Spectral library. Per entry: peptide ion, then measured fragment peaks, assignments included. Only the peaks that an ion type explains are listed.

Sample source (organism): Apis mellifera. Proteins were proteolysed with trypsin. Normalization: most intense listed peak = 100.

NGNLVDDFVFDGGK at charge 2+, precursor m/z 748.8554
72.0821 15 [imm. V]
87.0586 72 [a(1)]
129.1030 22 [y(1)-H2O]
172.0733 100 [b(2)]
204.1368 12 [y(2)]
258.1180 27 [a(3)]
261.1580 78 [y(3)]
269.0912 46 [b(3)-NH3]
285.1588 16 [GNL internal]
286.1155 91 [b(3)]
362.1744 11 [DFV internal]
371.2033 11 [a(4)]
376.1856 45 [y(4)]
378.1311 23 [DDF internal]
382.1729 14 [b(4)-NH3]
399.1977 44 [b(4)]
477.2008 24 [VDDF internal]
523.2516 92 [y(5)]
622.3239 25 [y(6)]
769.3898 28 [y(7)]
884.4120 25 [y(8)]
999.4430 99 [y(9)]
1098.5121 67 [y(10)]
1211.5997 17 [y(11)]
Probability correct: 99%

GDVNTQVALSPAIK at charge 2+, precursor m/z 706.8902
72.0820 74 [imm. V]
86.0970 14 [imm. L/I]
130.0866 10 [y(1)-NH3]
147.1126 20 [y(1)]
169.0971 17 [PA internal]
198.0875 10 [NT-H2O internal]
214.1180 22 [VN internal]
215.1063 9 [DV internal]
216.0984 19 [NT internal]
230.1124 9 [TQ internal]
256.1300 13 [SPA internal]
260.1953 18 [y(2)]
282.1795 15 [PAI internal]
369.2123 11 [ALSP internal]
428.2864 100 [y(4)]
443.2186 9 [VNTQ internal]
469.2079 11 [b(5)-H2O]
470.1918 8 [b(5)-NH3]
487.2123 8 [b(5)]
515.3178 59 [y(5)]
597.2661 7 [b(6)-H2O]
598.2445 8 [b(6)-NH3]
628.4020 26 [y(6)]
699.4376 85 [y(7)]
798.5058 61 [y(8)]
909.5346 11 [y(9)-NH3]
926.5611 23 [y(9)]
1027.6140 16 [y(10)]
1141.6534 10 [y(11)]
Probability correct: 99%

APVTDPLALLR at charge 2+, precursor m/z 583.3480
70.0673 58 [imm. P]
72.0812 12 [imm. V]
86.0985 20 [imm. L/I]
141.1028 49 [a(2)]
271.1799 6 [y(2)-NH3]
280.1641 9 [PVT-H2O internal]
298.1715 13 [PVT internal]
369.2265 19 [b(4)]
395.2628 8 [PLAL internal]
413.2042 17 [PVTD internal]
455.3054 10 [y(4)-NH3]
490.3121 13 [y(9)-H2O++]
547.8299 36 [y(10)++]
574.8546 12 [parent-NH3++]
682.4464 100 [y(6)]
683.4595 28 [y(6) iso1]
797.4669 18 [y(7)]
898.5489 19 [y(8)]
997.5771 7 [y(9)]
Probability correct: 99%